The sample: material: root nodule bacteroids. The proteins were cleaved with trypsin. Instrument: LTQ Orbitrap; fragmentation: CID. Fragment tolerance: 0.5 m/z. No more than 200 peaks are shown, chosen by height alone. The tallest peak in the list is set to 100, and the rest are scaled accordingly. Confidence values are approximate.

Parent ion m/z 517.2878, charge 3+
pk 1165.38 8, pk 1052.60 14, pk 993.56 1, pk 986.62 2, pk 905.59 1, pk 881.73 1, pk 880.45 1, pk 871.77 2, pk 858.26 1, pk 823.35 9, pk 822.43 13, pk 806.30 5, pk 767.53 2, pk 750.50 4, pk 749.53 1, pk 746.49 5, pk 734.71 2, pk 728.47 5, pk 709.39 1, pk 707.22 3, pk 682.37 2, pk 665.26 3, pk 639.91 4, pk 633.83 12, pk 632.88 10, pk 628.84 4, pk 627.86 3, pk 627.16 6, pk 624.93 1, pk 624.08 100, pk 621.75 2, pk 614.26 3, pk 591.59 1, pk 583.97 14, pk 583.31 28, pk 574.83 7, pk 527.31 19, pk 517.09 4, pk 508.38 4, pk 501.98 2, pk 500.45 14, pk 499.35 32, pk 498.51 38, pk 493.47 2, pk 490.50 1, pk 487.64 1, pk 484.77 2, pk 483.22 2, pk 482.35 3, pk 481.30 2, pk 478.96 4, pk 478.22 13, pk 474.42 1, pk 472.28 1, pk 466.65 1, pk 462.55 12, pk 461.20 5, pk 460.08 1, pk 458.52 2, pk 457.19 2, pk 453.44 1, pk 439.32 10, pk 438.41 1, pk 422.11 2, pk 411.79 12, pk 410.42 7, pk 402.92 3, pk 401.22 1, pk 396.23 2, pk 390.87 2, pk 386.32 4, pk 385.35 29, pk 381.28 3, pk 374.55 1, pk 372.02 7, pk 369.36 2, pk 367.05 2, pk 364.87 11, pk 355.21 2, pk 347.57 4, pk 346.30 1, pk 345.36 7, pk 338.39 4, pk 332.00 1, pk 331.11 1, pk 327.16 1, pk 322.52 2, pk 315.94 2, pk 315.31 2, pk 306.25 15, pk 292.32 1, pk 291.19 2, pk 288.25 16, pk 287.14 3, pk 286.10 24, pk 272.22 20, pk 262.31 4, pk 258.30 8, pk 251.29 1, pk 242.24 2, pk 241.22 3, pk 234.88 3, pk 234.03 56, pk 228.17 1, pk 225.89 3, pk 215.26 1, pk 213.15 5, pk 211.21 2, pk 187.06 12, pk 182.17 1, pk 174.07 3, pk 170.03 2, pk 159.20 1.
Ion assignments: y2 +PR at 272.22 | y3 +L at 385.35 | y4 +I at 498.51 | y6 +TE at 728.47 | y6(2+) at 364.87 | y10(2+) at 632.88 | b2 +VW at 286.10 | b6 at 822.43 | b6(2+) at 411.79 | b7(2+) +T at 462.55 | b8 +E at 1052.60 | b9(2+) +I at 583.31 | b10(2+) +L at 639.91 | y10-H2O(2+) at 624.08 | a2 at 258.30 | y3 isotope at 386.32 | b6 isotope at 823.35
First choice: VWPYYLTEILPR
Estimated confidence: 0.99
Modifications: none | Chemical formula: C77H112N16O18 | Precursor error: +4.8 ppm | Share of listed intensity explained: 45% | Protein: 2,3-bisphosphoglycerate-dependent phosphoglycerate mutase (gpmA, B5ZWT2) | Precursor neutral mass: 1548.842 Da | Order not fixed by the main ion series: V1-W2, P3-L6, P11-R12